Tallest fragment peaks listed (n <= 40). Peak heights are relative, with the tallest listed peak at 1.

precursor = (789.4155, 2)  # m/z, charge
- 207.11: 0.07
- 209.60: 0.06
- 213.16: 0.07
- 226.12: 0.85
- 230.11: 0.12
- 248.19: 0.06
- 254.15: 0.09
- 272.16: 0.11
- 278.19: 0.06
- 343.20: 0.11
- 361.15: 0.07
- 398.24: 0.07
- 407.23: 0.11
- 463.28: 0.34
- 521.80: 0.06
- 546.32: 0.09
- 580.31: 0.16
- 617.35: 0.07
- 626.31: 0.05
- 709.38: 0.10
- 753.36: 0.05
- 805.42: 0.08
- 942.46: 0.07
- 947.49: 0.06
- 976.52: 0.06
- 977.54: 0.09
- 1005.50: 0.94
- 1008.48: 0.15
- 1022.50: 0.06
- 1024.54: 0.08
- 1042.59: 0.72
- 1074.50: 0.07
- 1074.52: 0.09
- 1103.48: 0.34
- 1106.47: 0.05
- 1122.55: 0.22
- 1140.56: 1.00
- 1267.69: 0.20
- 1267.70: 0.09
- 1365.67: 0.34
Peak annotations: b_2 (213.16), int(PQ) (226.12), y_4 (463.28), y_10-H3PO4(2+) (521.80), y_5-H3PO4 (546.32), y_6-H3PO4 (617.35), y_8 (942.46), y_10-H3PO4 (1042.59), y_10-H2O (1122.55), y_10 (1140.56), y_12-H3PO4 (1267.69), y_12 (1365.67)
Match: VLPQPTNLAT[Phospho]PNTK[Label:2H(4)]
Match confidence: probable
Lower-ranked matches: none in contention
Monoisotopic mass: 1576.8164 Da; Precursor mass error: +0.0 ppm; Share of listed intensity explained: 54%; Cleavages seen: 4 of 13; From protein: Mismatch repair endonuclease PMS2 (PMS2, P54278); Position in protein: 564-577; Protein's organism: Homo sapiens; Residues whose order the peaks leave open: V1-L2, P3-Q4, P5-T6, N7-T10, P11-K14

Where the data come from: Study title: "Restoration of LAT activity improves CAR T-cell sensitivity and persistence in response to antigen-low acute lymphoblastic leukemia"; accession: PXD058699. Sample: Homo sapiens. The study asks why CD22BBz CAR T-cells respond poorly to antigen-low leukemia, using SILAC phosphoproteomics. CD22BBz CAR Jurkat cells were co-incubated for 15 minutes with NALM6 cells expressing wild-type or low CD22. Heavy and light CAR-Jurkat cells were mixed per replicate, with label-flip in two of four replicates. The peptides come from proteins digested with trypsin. Note that the instrument was Q Exactive HF-X. Multiply charged fragments may be listed at their singly charged m/z, since the data were charge-deconvoluted.